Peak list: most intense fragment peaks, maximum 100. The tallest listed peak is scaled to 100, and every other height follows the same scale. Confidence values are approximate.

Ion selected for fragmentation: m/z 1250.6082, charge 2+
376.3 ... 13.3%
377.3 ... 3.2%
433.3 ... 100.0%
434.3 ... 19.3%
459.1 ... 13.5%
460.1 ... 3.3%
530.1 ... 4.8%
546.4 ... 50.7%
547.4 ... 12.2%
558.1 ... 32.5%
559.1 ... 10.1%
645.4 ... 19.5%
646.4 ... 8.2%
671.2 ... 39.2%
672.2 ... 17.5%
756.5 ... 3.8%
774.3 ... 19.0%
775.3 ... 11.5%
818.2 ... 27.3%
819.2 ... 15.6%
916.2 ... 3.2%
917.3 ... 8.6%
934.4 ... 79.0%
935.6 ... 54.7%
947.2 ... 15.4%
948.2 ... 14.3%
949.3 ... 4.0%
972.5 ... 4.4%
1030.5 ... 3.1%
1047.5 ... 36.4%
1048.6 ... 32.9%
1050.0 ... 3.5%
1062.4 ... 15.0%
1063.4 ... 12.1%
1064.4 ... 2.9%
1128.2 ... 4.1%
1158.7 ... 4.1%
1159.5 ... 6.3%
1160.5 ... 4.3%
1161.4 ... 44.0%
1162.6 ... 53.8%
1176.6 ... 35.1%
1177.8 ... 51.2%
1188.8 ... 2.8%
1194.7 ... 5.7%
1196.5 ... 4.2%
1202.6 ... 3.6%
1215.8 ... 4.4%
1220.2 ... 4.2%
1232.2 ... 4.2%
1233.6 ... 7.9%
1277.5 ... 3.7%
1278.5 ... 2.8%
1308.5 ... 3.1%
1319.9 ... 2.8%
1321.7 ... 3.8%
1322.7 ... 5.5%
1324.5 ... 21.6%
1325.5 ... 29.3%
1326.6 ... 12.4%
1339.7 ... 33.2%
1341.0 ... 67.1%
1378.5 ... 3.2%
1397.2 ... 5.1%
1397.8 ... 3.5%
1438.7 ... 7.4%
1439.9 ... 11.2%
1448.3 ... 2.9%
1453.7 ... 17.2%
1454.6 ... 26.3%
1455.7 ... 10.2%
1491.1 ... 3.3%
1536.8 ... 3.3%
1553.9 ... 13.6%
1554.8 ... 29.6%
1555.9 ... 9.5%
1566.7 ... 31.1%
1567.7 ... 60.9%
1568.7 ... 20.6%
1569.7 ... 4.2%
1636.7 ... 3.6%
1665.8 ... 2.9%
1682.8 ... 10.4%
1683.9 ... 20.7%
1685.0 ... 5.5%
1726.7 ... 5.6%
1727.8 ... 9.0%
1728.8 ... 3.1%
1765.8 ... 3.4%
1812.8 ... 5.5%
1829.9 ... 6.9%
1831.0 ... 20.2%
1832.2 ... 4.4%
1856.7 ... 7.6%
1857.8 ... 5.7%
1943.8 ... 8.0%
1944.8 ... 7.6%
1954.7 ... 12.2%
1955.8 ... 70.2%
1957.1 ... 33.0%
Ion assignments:
- y2, 433.3
- y6, 934.4
- y6 isotope, 935.6
- y3, 546.4
- b10, 1161.4
- b6, 671.2
- y7, 1047.5
- y8, 1176.6
- y9, 1339.7
- b5, 558.1
- b13, 1566.7
- b7, 818.2
- b11, 1324.5
- y4, 645.4
- y2 isotope, 434.3
- y5, 774.3
- b6 isotope, 672.2
- b12, 1453.7
- b7 isotope, 819.2
- b8, 947.2
- b9, 1062.4
- y11, 1553.9
- b4, 459.1
- y1, 376.3
- b16, 1954.7
- y3 isotope, 547.4
- b9 isotope, 1063.4
- y5 isotope, 775.3
- y12, 1682.8
- b5 isotope, 559.1
- y4 isotope, 646.4
- y10, 1438.7
- y13, 1829.9
- y8-NH3, 1159.5
- b14, 1726.7
- y13-NH3, 1812.8
- y9-NH3, 1322.7
- a5, 530.1
- y8-NH3 isotope, 1160.5
- y8-H2O, 1158.7
- y9-H2O, 1321.7
- y5-H2O, 756.5
- b4 isotope, 460.1
- y1 isotope, 377.3
- y7-NH3, 1030.5
- y12-NH3, 1665.8
Top candidate: [+42.0106]-ADDDVLFEDVYELC[+57.0215]EVIGK[+229.1629]
Confidence in the match: high, 99%
Lower-ranked matches: n/a
Calculated monoisotopic mass: 2499.1930 Da | Error: +3.5 ppm | Matched intensity: 55% | Measured neutral mass: 2499.202 Da

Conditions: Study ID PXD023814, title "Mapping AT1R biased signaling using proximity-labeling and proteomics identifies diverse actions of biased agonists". Sample from Homo sapiens. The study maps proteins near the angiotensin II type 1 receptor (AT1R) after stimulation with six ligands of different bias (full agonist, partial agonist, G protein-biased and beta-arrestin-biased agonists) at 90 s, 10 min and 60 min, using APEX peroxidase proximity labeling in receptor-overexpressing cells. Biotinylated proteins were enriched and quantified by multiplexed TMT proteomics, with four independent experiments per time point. The sample: material: cells (streptavidin-enriched proximity-labeled proteins); genotype: doxycycline-inducible AT1R-APEX overexpression; extract: biotin-streptavidin enrichment; method: TMT multiplexed labeling, Orbitrap. Digested with trypsin. Spectra were acquired by CID fragmentation. Fragment masses are of low resolution, good to about 0.5 m/z.